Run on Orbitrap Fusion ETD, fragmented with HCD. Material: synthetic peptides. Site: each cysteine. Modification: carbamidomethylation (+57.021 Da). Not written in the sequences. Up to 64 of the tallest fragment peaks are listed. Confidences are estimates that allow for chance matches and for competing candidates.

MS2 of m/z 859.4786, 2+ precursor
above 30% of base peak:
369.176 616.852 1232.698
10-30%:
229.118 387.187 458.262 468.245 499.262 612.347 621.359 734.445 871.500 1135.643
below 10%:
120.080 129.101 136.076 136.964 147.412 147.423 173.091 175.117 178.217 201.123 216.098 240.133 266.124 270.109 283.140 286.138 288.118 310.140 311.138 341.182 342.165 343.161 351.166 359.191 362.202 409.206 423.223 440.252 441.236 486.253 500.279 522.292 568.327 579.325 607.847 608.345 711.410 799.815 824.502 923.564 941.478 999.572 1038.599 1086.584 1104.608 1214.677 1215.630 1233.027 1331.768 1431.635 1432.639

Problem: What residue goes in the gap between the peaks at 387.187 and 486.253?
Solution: The gap amounts to 99.066; the matching residue is valine (V) at residue mass 99.068.

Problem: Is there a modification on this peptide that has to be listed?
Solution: No, there is none to report.

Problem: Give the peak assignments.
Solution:
362.20	y3 +QSK
499.26	y4 +H
612.35	y5 +I
711.41	y6 +V
824.50	y7 +L
923.56	y8 +V
1038.60	y9 +D
1135.64	y10 +P
568.33	y10^2
1232.70	y11 +P
616.85	y11^2
1331.77	y12 +V
229.12	b2 +VE
286.14	b3 +G
387.19	b4 +T
486.25	b5 +V
129.10	y1-H2O
1214.68	y11-H2O
607.85	y11-H2O^2
608.35	y11-NH3^2
369.18	b4-H2O
468.25	b5-H2O
201.12	a2
359.19	a4
458.26	a5
216.10	int QS
266.12	int HQ
270.11	int EGT-H2O
288.12	int EGT
310.14	int PPD
409.21	int VPPD
522.29	int PPDVL
621.36	int PPDVLV

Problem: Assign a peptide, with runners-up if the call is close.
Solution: VEGTVPPDVLVIHQSK
Confidence in the match: very high
Not ruled out: none close

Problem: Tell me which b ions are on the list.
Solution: b2, b3, b4 and b5.